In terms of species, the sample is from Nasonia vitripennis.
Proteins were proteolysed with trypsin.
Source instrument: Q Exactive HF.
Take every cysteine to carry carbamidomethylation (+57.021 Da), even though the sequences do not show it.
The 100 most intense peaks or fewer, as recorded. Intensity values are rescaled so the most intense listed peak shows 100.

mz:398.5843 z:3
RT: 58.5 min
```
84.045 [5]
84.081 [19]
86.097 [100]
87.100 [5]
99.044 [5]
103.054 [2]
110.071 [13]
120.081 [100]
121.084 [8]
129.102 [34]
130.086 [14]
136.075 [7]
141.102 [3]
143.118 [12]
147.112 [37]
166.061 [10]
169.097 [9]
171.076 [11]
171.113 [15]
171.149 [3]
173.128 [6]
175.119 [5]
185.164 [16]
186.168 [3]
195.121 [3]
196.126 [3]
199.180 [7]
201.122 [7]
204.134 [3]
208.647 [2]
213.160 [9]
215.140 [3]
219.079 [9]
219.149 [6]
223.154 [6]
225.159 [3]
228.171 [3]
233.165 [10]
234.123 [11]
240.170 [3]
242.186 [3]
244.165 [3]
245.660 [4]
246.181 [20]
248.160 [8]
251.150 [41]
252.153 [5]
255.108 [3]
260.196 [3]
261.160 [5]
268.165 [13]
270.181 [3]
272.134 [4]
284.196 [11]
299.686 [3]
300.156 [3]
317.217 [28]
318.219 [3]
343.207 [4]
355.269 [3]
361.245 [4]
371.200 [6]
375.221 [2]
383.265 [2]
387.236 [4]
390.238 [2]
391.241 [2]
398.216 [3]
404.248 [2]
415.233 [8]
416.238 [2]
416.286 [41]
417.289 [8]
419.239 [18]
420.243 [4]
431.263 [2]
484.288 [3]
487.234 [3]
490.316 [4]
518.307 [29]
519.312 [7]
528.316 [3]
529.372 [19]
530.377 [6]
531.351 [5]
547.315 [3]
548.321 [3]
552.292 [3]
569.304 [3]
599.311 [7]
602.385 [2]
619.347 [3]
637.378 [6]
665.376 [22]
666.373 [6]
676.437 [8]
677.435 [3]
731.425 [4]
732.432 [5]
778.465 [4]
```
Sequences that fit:
#1 IHPAVFLVAVK, probability 99%
Theoretical neutral mass: 1192.7332 Da
Explained intensity: 77%
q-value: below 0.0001
Protein: TROVE domain-containing protein (100120795, A0A7M7G5R2)
Organism: Nasonia vitripennis
Matched peaks:
86.097  imm L/I
120.081  imm F
416.286  y4
251.150  b2
147.112  y1
129.102  y1-H2O
518.307  b5
317.217  y3
665.376  b6
246.181  y2
84.081  imm K-NH3
529.372  y5
419.239  b4
185.164  int(LV-CO)
171.113  int(AV)
130.086  y1-NH3
268.165  int(PAV)
110.071  imm H
143.118  int(AV-CO)
284.196  int(LVA)
233.165  int(FL-CO)
213.160  int(LV)
169.097  int(PA)
121.084  imm F M+1
415.233  int(PAVF)
676.437  y6
417.289  y4 M+1
519.312  b5 M+1
530.377  y5 M+1
223.154  a2
637.378  a6
252.153  b2 M+1
87.100  imm L/I M+1
261.160  int(FL)
490.316  a5
420.243  b4 M+1
778.465  b7
141.102  int(PA-CO)
318.219  y3 M+1
228.171  y2-H2O
270.181  int(VAV)
528.316  int(PAVFL)
677.435  y6 M+1
186.168  int(LV-CO) M+1
208.647  y4++
416.238  int(PAVF) M+1
431.263  int(AVFL)
383.265  int(LVAV)